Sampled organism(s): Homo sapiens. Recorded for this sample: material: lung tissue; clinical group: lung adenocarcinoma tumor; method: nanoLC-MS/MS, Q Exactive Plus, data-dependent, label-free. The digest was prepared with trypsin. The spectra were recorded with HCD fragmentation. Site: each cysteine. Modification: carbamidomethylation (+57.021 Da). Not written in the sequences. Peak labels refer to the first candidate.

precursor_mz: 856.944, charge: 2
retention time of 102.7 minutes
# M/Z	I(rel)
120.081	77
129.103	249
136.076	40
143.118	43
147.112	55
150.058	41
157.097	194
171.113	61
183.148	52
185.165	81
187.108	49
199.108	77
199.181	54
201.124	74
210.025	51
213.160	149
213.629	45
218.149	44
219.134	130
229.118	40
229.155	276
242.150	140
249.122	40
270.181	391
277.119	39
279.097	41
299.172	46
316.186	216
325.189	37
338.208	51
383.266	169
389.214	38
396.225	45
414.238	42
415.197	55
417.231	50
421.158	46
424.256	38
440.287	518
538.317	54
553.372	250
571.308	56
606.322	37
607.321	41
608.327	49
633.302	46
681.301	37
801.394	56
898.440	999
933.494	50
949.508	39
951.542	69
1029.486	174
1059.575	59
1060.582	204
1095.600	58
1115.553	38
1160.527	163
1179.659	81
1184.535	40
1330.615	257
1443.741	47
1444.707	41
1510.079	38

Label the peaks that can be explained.
- y1 +K, 147.112
- y2 +A, 218.149
- y5 +HYD, 633.302
- y7 +PA, 801.394
- y8 +P, 898.440
- y9 +M, 1029.486
- y10 +M, 1160.527
- y12 +GL, 1330.615
- b1 +(carb)-L, 157.097
- b2 +I, 270.181
- b3 +L, 383.266
- b4 +G, 440.287
- b5 +L, 553.372
- y2-NH3, 201.124
- a1, 129.103
- internal LG-CO, 143.118
- internal LG, 171.113
- internal YD, 279.097
- internal PPAHYD, 681.301
- immonium Y, 136.076

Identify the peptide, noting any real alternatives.
(carb)-LILGLMMPPAHYDAK
Certainty: 99%

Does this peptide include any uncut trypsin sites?
Missed sites: 0.

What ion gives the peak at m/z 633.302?
mz=633.302; ion=y5; description=the last 5 residues (HYDAK), charge 1+